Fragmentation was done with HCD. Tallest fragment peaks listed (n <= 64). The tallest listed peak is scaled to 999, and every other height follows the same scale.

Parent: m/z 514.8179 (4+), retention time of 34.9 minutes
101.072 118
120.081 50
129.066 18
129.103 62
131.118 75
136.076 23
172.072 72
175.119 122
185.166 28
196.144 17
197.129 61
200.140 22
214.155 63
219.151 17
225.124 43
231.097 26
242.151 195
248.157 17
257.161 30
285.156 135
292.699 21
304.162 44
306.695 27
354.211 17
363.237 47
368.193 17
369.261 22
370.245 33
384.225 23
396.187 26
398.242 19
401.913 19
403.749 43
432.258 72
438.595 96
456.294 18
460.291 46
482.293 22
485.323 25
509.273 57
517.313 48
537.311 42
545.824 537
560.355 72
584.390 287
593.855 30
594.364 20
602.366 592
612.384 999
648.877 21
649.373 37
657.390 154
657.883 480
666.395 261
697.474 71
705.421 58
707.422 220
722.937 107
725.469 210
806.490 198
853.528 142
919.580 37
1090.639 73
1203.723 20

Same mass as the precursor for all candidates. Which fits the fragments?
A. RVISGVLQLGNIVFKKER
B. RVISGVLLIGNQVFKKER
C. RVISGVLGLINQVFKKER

A - RVISGVLQLGNIVFKKER.

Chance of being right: 0.99
Labelled peaks: 101.072 = imm(Q), 120.081 = imm(F), 172.072 = internal GN, 175.119 = y1, 214.155 = internal LQ-CO, 242.151 = internal LQ, 248.157 = b5-H2O^2, 257.161 = b5^2, 285.156 = internal LGN, 304.162 = y2, 306.695 = b6^2, 354.211 = y5^2, 363.237 = b7^2, 369.261 = b3, 384.225 = internal GNIV, 398.242 = internal GVLQ, 401.913 = y10^3, 403.749 = y6^2, 432.258 = y3, 456.294 = b4, 460.291 = y7^2, 482.293 = y12^3, 517.313 = y8^2, 537.311 = y9-NH3^2, 545.824 = y9^2, 560.355 = y4, 584.390 = a6, 593.855 = y10-NH3^2, 602.366 = y10^2, 612.384 = b6, 657.390 = y11-H2O^2, 657.883 = y11-NH3^2, 666.395 = y11^2, 697.474 = a7, 707.422 = y5, 722.937 = y12^2, 725.469 = b7, 806.490 = y6, 853.528 = b8, 919.580 = y7, 1090.639 = y9, 1203.723 = y10